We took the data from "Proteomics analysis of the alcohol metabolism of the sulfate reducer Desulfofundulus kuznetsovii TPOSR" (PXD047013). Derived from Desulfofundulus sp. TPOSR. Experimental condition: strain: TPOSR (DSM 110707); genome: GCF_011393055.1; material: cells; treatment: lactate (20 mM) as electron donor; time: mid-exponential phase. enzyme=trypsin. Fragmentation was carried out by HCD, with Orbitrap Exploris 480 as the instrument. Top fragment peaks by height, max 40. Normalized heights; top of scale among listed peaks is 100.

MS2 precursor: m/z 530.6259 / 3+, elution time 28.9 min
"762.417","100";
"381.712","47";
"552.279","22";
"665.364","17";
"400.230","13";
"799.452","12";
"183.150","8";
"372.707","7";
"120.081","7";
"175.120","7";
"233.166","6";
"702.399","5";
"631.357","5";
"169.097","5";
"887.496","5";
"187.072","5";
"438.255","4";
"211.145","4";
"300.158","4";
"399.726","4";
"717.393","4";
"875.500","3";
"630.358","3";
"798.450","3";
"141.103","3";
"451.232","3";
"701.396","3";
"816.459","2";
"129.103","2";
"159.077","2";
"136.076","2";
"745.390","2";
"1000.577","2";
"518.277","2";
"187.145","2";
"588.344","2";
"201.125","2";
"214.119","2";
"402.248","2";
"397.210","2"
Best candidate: ITDM(ox)LLAVEDIGKR (90%)
Chemical formula: C68H120N18O23S
Share of listed intensity explained: 9%
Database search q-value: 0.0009
Neutral mass: 1588.856 Da
Stretches of unproven order: I1-L5, D10-K13
Fragment ions: 175.120 (y1) | 588.344 (y5) | 717.393 (y6) | 816.459 (y7) | 887.496 (y8) | 1000.577 (y9) | 798.450 (y7-H2O) | 399.726 (y7-H2O++) | 187.145 (a2)
Likely also present: ADIPLTFER, charge 2, m/z 531.29; its peaks: 187.072 (b2) | 300.158 (b3) | 397.210 (b4) | 451.232 (y3) | 552.279 (y4) | 665.364 (y5) | 762.417 (y6) | 875.500 (y7)